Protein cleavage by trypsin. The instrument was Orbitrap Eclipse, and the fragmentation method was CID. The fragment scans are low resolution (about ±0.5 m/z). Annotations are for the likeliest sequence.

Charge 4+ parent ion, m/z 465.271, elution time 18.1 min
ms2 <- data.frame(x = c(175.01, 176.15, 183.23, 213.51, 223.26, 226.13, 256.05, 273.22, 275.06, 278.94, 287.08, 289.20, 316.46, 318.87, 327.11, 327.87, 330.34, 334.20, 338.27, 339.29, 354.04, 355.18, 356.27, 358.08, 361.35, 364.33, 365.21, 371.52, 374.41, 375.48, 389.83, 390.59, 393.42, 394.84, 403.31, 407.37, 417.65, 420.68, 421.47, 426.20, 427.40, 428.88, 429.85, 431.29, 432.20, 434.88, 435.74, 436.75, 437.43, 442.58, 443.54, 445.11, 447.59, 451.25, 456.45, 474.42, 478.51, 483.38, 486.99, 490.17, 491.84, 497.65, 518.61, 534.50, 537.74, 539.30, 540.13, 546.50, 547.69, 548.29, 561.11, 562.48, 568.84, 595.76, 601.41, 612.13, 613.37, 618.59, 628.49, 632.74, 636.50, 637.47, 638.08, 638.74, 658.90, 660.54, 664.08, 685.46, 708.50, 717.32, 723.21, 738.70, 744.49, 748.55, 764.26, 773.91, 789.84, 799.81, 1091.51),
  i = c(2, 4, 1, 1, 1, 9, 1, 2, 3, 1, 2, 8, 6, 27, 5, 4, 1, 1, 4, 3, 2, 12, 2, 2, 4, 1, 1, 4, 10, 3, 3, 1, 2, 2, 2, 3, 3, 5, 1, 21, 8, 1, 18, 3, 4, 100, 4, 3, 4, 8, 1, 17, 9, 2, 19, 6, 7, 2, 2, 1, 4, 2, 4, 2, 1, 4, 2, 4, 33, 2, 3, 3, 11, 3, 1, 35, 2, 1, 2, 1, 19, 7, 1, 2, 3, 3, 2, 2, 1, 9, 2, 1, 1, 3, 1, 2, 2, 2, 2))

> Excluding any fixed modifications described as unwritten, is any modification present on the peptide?
Yes. To be listed: a TMTpro tag on the N-terminus and a TMTpro tag on K2.

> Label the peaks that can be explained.
175.01,y(1)+
289.20,y(2)+
426.20,y(3)+
539.30,y(4)+
636.50,y(5)+
318.87,y(5)++
447.59,y(7)++
434.88,b(2)++
547.69,b(4)++
612.13,b(5)++
660.54,b(6)++
717.32,b(7)++
374.41,y(6)-H2O++
427.40,y(3)+ M+1
637.47,y(5)+ M+1

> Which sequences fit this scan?
1) [+304.2071]-MK[+304.2071]PQEPIHNR: 99%

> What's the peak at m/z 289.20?
The ion y(2)+ accounts for m/z 289.20: the last 2 residues (NR), charge 1+.

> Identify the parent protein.
Phosphatidylinositol-3,5-bisphosphate 3-phosphatase MTMR2 (MTMR2, Q13614), residues 587 to 596.

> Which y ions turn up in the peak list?
y1, y2, y3, y4, y5 and y7.

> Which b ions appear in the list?
b2, b4, b5, b6 and b7.